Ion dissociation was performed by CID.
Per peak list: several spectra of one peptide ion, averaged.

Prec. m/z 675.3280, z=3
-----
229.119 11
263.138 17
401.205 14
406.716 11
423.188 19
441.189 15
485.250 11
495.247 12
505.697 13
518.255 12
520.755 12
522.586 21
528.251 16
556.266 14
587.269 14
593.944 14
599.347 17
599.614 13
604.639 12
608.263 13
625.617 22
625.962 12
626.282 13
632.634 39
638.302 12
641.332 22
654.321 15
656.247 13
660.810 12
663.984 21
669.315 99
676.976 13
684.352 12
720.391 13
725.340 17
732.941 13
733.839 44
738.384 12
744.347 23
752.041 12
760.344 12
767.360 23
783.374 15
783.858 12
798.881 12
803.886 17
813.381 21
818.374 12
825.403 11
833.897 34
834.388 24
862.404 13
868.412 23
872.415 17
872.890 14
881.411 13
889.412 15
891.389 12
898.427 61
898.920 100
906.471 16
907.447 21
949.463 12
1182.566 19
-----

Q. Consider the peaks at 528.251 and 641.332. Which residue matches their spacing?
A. Difference 113.081, in line with leucine or isoleucine (L/I) (residue mass 113.084).

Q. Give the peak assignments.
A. y2 = 263.138, y4 = 528.251, y5 = 641.332, y10 = 1182.566, y12++ = 733.839, y13++ = 783.374, y14++ = 833.897, y14+++ = 556.266, y15++ = 898.427, b2 = 229.119, b15++ = 881.411, y8-NH3 = 889.412, y12-NH3++ = 725.340, b4-H2O = 441.189, b14-H2O++ = 803.886, b15-H2O++ = 872.415, b15-NH3++ = 872.890, p-H2O+++ = 669.315, internal TVFH = 485.250, y14++ isotope = 834.388, y15++ isotope = 898.920

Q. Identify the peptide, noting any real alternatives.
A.
1) EVETVFHEFGHALQHML	high